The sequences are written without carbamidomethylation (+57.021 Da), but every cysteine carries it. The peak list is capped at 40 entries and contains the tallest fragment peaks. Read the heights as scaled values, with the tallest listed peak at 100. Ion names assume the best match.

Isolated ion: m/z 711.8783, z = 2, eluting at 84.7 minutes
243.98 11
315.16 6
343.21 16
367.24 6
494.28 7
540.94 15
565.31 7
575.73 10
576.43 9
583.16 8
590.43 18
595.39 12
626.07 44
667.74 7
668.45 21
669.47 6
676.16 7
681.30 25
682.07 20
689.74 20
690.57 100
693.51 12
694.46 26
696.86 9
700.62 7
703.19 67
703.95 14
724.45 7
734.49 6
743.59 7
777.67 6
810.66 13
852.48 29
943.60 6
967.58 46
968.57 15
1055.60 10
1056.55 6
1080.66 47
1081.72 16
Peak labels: y4+ = 494.28, y5+ = 595.39, y6+ = 724.45, y7+ = 852.48, y8+ = 967.58, y9+ = 1080.66, y9++ = 540.94, y10++ = 590.43, y11++ = 626.07, b3+ = 343.21, b6-H2O+ = 681.30, a3+ = 315.16, parent-H2O++ = 703.19, y8+ isotope = 968.57, y9+ isotope = 1081.72
Sequences that fit:
- (carb)-EAVIDKETFLSK (high, 85%)
Mods: carbamylation on the N-terminus
Elemental formula: C63H103N15O22
Error: +1.3 ppm
Explained intensity: 51%
Bonds covered: 8 of 11
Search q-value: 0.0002
Taxon: Bacillus subtilis
Order taken from the database: F9-K12

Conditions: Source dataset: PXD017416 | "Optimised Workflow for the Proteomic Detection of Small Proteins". Sample origin: Bacillus subtilis subsp. subtilis str. 168. Experimental condition: strain: 168 trp+; material: cells; extract: Lys-C digest; method: LTQ Orbitrap Elite, CID. Ions fragmented via CID. MS2 resolution: low (0.5 m/z tolerance).